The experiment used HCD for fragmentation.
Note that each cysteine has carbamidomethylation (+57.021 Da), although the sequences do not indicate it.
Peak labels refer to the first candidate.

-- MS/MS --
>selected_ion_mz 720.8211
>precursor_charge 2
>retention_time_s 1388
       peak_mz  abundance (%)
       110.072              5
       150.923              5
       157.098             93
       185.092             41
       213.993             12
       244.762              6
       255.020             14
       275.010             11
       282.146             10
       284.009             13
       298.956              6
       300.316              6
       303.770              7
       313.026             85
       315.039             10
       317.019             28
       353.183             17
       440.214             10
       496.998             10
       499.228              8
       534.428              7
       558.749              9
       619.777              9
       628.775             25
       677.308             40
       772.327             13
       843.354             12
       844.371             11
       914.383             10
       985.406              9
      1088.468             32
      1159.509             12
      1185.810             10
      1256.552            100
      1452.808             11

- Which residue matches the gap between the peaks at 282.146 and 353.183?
  Measured gap 71.037 versus residue mass 71.037: a match to alanine (A).

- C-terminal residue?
  Glutamine, i.e. Q.

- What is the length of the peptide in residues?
  15 amino acid residues.

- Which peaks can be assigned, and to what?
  {"499.228": "y4+", "772.327": "y7+ +SAD", "843.354": "y8+ +A", "914.383": "y9+ +A", "1088.468": "y11+ +SS", "1159.509": "y12+ +A", "1256.552": "y13+ +P", "628.775": "y13++", "677.308": "y14++ +P", "185.092": "b2+ +SP", "282.146": "b3+ +P", "353.183": "b4+ +A", "440.214": "b5+ +S", "619.777": "y13-H2O++", "157.098": "a2+", "110.072": "imm(H)"}

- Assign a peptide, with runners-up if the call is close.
  1. SPPASSAASADQHSQ (prob. 0.99)

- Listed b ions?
  b2, b3, b4 and b5.

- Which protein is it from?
  YY1-associated factor 2 (YAF2, Q8IY57), residues 136 to 150.

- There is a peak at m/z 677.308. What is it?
  Peak m/z 677.308 -> y14++: the last 14 residues (PPASSAASADQHSQ), charge 2+.

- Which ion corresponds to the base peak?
  The peak at m/z 1256.552 belongs to y13+, i.e. the last 13 residues (PASSAASADQHSQ), charge 1+.